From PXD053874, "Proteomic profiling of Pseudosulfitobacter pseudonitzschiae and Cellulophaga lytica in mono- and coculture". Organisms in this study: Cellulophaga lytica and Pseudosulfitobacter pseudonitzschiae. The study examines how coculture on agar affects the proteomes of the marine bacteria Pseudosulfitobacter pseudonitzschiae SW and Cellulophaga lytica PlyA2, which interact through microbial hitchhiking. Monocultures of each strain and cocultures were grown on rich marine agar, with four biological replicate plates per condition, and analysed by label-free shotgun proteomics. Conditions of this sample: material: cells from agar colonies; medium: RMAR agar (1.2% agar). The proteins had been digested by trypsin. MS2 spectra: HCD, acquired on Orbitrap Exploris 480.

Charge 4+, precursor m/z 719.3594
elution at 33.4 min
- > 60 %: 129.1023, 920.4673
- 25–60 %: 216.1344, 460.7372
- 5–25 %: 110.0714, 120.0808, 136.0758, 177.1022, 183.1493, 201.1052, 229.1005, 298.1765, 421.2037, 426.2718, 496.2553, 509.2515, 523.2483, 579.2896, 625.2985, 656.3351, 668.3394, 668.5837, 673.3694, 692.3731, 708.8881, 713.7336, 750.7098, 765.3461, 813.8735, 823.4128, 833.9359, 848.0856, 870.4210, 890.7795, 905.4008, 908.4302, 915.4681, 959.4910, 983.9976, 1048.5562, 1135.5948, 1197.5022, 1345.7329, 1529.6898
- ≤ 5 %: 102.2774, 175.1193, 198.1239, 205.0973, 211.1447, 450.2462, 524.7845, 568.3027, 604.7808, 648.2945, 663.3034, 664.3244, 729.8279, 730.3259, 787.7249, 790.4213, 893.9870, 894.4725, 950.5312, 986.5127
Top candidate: GFKYEPWHYSYAPISKPMLEQFR, probability 99%
Chemical formula: C138H192N32O34S
Calculated monoisotopic mass: 2873.3999 Da
Explained intensity: 76%
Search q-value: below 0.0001
Stretches of unproven order: G1-F2, P6-W7, Q21-F22
Fragment annotation:
immonium H: 110.0714
immonium F: 120.0808
immonium Y: 136.0758
y1: 175.1193
a2: 177.1022
int PI-28: 183.1493
int SK-18: 198.1239
int PM-28: 201.1052
b2: 205.0973
int PI: 211.1447
int SK: 216.1344
int PM: 229.1005
int PIS: 298.1765
int PISK: 426.2718
y3: 450.2462
y7(2+): 460.7372
b4: 496.2553
b8(2+): 523.2483
y8(2+): 524.7845
y9(2+): 568.3027
y4: 579.2896
b9(2+): 604.7808
b5: 625.2985
b10(2+): 648.2945
y16(3+): 656.3351
y21(4+): 668.3394
y11(2+): 673.3694
y5: 692.3731
y12(2+): 708.8881
b11(2+): 729.8279
b11(2+) isotope: 730.3259
y18(3+): 750.7098
b12(2+): 765.3461
y13(2+): 790.4213
b13(2+): 813.8735
y6: 823.4128
y14(2+): 833.9359
y20(3+): 848.0856
b14(2+): 870.4210
y21(3+): 890.7795
b7: 908.4302
y15(2+): 915.4681
y7: 920.4673
y16(2+): 983.9976
y8: 1048.5562
y9: 1135.5948
y11: 1345.7329
b12: 1529.6898